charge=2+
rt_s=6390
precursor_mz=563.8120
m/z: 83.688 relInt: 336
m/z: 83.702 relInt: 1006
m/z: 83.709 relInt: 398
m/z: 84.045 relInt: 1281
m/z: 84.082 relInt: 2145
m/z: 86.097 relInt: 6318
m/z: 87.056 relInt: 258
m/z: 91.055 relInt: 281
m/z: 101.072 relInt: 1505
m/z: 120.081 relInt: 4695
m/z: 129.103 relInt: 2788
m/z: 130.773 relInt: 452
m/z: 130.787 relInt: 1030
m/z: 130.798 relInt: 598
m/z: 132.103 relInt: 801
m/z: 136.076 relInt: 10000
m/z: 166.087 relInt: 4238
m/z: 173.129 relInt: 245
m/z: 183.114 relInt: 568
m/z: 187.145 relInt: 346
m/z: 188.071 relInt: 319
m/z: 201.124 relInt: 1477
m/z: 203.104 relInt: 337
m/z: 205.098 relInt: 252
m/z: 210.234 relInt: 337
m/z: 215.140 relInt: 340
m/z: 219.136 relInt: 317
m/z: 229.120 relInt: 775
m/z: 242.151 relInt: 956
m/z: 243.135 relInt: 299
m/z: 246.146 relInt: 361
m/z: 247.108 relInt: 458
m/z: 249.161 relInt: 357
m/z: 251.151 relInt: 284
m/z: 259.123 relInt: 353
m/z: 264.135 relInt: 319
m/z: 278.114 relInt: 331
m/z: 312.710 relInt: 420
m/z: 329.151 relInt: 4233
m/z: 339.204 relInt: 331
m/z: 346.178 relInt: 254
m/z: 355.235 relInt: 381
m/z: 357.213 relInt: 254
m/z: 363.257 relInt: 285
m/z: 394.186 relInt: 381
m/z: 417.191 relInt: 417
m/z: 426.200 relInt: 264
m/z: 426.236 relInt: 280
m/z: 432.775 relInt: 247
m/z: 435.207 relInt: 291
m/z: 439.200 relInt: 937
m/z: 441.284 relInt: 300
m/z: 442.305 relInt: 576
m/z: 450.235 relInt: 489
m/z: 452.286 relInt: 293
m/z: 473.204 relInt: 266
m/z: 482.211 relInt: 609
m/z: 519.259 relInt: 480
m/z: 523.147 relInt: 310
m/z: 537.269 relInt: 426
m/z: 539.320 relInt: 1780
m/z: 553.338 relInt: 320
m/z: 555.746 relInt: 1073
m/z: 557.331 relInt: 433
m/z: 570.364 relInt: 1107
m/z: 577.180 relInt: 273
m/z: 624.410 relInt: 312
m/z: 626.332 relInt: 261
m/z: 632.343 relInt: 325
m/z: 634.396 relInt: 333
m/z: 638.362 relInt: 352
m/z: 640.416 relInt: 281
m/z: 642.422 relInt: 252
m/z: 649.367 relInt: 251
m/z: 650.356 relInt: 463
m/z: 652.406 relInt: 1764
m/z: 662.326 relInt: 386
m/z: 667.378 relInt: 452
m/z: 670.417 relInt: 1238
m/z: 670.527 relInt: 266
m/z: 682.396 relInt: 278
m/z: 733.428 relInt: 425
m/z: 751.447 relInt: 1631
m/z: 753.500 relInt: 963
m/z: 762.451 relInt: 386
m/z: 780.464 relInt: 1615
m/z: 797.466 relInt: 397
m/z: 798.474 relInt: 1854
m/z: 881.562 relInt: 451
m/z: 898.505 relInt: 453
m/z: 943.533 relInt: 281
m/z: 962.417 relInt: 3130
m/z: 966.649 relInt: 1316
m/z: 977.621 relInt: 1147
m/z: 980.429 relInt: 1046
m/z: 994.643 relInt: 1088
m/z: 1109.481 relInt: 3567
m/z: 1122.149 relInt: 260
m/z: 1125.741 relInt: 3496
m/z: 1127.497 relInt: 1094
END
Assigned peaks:
y1	166.087
y2	329.151
y7	898.505
b2	229.120
b3	357.213
b5	557.331
b6	670.417
b7	798.474
y3-H2O	439.200
b3-H2O	339.204
b4-H2O	426.236
b5-H2O	539.320
b6-H2O	652.406
b7-H2O	780.464
b8-H2O	943.533
a2	201.124
a6	642.422
int IQ	242.151
int LIQ	355.235
int KSLI	442.305
imm(E-H2O)	84.045
imm(K-NH3)	84.082
imm(L/I)	86.097
imm(Q)	101.072
imm(F)	120.081
imm(Y)	136.076
Shortlist:
1. EVKSLIQYF (very high, 99%)
Modifications: none; Precursor error: +2.2 ppm; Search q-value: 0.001; Taxon: Homo sapiens

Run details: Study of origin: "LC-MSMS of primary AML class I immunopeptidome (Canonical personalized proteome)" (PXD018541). Origin (species): Homo sapiens. Experimental condition: material: xenograft tumor from NSG mouse; clinical group: acute myeloid leukemia; extract: MHC class I peptides. Peptides analyzed as is, no protease digest. For these measurements the instrument was Q Exactive HF.